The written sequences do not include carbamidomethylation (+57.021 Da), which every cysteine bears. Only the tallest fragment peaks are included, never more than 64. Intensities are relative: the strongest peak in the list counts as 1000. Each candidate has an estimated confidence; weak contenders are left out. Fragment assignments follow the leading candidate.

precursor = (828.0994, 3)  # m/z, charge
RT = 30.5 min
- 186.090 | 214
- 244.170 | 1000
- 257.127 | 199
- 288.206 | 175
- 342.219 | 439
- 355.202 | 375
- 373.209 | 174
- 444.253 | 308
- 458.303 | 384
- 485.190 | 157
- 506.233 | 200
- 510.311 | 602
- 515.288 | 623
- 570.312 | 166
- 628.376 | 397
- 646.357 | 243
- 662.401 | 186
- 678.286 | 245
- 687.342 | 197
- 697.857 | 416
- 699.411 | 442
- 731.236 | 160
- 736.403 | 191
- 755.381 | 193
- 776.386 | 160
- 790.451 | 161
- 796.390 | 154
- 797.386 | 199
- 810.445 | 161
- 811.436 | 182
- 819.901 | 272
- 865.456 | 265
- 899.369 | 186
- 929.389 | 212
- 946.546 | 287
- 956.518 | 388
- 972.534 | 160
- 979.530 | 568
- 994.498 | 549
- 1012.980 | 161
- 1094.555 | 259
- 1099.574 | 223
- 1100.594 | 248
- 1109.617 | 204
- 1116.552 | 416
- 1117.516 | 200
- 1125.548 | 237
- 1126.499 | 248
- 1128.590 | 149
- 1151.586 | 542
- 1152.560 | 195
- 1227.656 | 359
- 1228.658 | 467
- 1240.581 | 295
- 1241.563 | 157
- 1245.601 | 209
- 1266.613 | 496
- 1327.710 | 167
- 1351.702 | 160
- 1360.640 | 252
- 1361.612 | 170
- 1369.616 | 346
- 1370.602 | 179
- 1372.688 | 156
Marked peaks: 458.30: y4, 662.40: y6 +GF, 790.45: y7 +Q, 946.55: y9 +GV, 1109.62: y10 +Y, 1351.70: y13 +GGQ, 1245.60: b13, 687.34: b14++ +Q, 797.39: b16++ +YG, 1012.98: b20++, 776.39: b8-H2O
Matches:
  GAVDADKHHSLGGQYGVQGFPTIK [probable]
Modifications: none; Molecular formula: C110H168N32O34; Error: +14.6 ppm; Cleavages seen: 8 of 23; Protein: Protein disulfide-isomerase A6 (PDIA6, Q15084); Position in protein: 79-102; Taxon: Homo sapiens; Peptide ends: one end was not made by the enzyme; Order not shown by the fragments: G1-L11, G19-F20, P21-K24

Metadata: Sampled organism(s): Homo sapiens. Sample conditions: strain: HK-2; material: cells. Digested with trypsin. Spectra were acquired by HCD fragmentation; the instrument was Q Exactive.